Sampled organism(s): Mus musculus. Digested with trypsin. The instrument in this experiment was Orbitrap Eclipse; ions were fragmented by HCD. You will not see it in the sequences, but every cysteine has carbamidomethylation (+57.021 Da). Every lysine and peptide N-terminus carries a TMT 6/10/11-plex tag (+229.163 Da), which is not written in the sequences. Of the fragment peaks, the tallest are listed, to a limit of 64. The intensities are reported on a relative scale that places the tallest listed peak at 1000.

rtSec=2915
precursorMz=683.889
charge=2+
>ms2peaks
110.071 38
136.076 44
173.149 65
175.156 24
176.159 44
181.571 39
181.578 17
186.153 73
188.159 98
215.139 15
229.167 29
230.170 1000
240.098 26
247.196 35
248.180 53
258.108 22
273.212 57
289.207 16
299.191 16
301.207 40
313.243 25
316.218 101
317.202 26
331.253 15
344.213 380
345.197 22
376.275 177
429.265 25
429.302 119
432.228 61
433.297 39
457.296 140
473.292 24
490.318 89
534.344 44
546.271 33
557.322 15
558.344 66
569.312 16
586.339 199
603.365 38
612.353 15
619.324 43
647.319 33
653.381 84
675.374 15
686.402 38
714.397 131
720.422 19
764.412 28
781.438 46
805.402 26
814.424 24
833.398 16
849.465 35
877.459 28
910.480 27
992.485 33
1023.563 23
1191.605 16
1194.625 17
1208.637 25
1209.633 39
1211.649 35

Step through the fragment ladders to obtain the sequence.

A neutral mass of 1365.763 Da follows from the precursor at m/z 683.889 with charge 2+.

y series, reading in from the C-terminus, initial value water plus a proton (19.018):
y1 376.275: +357.257 = K(+229.16)
y2 490.318: +114.043 = N
y3 653.381: +163.063 = Y
y4 781.438: +128.057 = Q
y5 910.480: +129.042 = E
y6 1023.563: +113.083 = L/I
Last y -> MH+ (whole peptide): 343.21 = N with the terminal +229.16

Here is the b series, read from the N-terminus and starting from a proton (1.007):
b1 344.213: +343.206 = N with the terminal +229.16
b2 457.296: +113.083 = L/I
b3 586.339: +129.043 = E
b4 714.397: +128.058 = Q
b5 877.459: +163.062 = Y
Whole peptide (MH+, less water) minus the last b ion: 471.30 = a gap (could be K(+229.16) + N, in either order)

NLEQYNK, calculated mass 1365.766 Da, is the peptide that was matched. These steps cannot tell L from I.

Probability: 99%
Fragment annotation:
y1	376.275
y2	490.318
y3	653.381
y4	781.438
y5	910.480
y6	1023.563
b1	344.213
b2	457.296
b3	586.339
b4	714.397
b5	877.459
y2-NH3	473.292
y4-NH3	764.412
b3-NH3	569.312
a1	316.218
a2	429.302
a3	558.344
a4	686.402
a5	849.465
prec-NH3 2+	675.374
int(EQ-H2O)	240.098
int(EQ)	258.108
imm(Y)	136.076
intact tag	230.170